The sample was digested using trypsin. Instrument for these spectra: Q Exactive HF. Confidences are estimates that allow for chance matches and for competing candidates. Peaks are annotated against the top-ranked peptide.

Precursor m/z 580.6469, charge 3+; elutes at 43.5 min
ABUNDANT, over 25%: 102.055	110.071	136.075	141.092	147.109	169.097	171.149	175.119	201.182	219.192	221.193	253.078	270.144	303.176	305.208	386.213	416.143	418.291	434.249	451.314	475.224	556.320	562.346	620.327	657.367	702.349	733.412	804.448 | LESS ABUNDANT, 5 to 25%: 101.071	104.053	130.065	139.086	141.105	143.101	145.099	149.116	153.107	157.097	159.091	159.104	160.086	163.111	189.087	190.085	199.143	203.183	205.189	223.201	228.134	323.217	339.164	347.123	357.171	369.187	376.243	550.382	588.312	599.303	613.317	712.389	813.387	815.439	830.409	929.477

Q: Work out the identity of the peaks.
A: 101.071 is imm(Q); 102.055 is imm(E); 171.149 is a2; 175.119 is y1; 199.143 is b2; 303.176 is y2; 475.224 is y4; 588.312 is y5; 599.303 is b6; 702.349 is y6; 712.389 is b7; 813.387 is y7-17; 830.409 is y7; 929.477 is y8

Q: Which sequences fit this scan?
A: VVEEAALVVQNIGDQR
Probability: 0.99